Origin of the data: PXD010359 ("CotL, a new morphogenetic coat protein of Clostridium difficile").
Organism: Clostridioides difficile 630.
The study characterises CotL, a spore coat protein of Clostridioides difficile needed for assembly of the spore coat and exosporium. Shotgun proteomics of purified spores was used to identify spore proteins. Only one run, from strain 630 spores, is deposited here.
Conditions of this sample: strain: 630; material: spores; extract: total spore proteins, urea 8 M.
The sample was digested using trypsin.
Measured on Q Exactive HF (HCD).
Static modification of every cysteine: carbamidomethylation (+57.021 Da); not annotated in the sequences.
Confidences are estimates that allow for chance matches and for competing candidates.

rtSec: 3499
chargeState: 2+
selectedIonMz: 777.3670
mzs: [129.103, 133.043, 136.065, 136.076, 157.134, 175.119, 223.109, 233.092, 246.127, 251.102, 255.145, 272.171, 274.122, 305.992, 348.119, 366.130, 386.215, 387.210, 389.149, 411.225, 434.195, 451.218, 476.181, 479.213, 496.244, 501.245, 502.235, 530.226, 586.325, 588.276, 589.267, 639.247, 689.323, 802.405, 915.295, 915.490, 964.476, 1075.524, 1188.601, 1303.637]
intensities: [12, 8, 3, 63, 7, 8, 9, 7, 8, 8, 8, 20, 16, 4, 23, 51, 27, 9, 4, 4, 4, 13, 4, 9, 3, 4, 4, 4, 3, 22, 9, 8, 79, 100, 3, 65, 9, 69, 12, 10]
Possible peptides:
1) YSDLCIITSDNPR, 99%
Chemical formula: C65H104N18O24S | Calculated monoisotopic mass: 1552.7192 Da | Intensity explained: 90% | Bond coverage: 11 of 12 | Observed mass: 1552.719 Da | Order not shown by the fragments: Y1-S2
Fragment annotation: 175.119 (y1), 272.171 (y2), 386.215 (y3), 501.245 (y4), 588.276 (y5), 689.323 (y6), 802.405 (y7), 915.490 (y8), 1075.524 (y9), 1188.601 (y10), 1303.637 (y11), 251.102 (b2), 366.130 (b3), 479.213 (b4), 639.247 (b5), 255.145 (y2-NH3), 233.092 (b2-H2O), 348.119 (b3-H2O), 223.109 (a2), 451.218 (a4), 246.127 (internal LC-CO), 274.122 (internal LC), 389.149 (internal DLC), 476.181 (internal SDLC), 502.235 (internal DLCI), 133.043 (imm C(cam)), 136.076 (imm Y)